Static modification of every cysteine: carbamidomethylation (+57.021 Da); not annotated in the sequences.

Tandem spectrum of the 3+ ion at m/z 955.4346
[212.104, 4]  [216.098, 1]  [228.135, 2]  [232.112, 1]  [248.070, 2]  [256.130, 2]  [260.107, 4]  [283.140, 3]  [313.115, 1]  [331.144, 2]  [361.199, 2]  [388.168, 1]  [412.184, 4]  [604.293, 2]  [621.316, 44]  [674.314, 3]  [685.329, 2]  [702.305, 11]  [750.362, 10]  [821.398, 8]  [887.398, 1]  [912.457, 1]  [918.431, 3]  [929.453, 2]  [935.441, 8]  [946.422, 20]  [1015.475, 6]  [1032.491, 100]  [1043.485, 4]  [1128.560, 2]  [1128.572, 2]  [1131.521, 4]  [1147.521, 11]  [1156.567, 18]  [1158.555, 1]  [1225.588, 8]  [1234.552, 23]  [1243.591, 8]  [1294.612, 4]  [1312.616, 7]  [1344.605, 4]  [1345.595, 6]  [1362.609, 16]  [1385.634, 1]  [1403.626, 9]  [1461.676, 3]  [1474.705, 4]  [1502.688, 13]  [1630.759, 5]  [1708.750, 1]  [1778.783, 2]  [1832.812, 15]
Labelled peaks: 1032.49 = y8 | 621.32 = y4 | 1234.55 = y10 | 946.42 = b9 | 1156.57 = b11 | 1362.61 = y11 | 1832.81 = b17 | 1502.69 = b14 | 1147.52 = y9 | 702.31 = b7 | 750.36 = y5 | 1403.63 = b13 | 1243.59 = b12 | 821.40 = y6 | 1225.59 = b12-H2O | 935.44 = y7 | 1015.48 = y8-NH3 | 1345.60 = b24++ | 1630.76 = b15 | 1344.61 = y11-H2O | 1474.71 = a14 | 260.11 = b3 | 412.18 = int PNAE | 212.10 = int PN | 1043.49 = b10 | 674.31 = a7 | 918.43 = a9 | 283.14 = int PNA | 1461.68 = y12 | 248.07 = int SC | 361.20 = y2 | 604.29 = y4-NH3 | 228.14 = int VQ | 1128.57 = a11 | 331.14 = b4 | 232.11 = a3 | 216.10 = int QS | 388.17 = int CVQ | 1708.75 = y14
Proposed sequence: AGMAYAHPFPLSCVQSDPNAEPYWR
Confidence in the match: firm
Mods: only the fixed ones | Calculated monoisotopic mass: 2863.2847 Da | Mass error: -0.9 ppm | Explained intensity: 93% | Precursor neutral mass: 2863.282 Da

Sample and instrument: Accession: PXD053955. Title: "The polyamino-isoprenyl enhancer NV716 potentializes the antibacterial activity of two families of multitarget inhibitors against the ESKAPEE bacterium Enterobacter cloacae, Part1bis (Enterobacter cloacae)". Source species: Enterobacter cloacae. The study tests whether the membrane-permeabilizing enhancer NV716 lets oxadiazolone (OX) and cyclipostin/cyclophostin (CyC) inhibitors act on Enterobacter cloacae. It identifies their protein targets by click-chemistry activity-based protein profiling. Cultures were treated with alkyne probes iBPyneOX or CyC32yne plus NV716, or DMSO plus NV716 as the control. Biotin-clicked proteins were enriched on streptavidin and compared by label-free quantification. Experimental condition: strain: ATCC 23355; material: cell lysate; extract: streptavidin enrichment of click-labelled proteins. The proteins underwent trypsin digestion. Instrument used: Q Exactive Plus. Processing: isotope clusters collapsed and converted to charge 1; other peaks left as measured.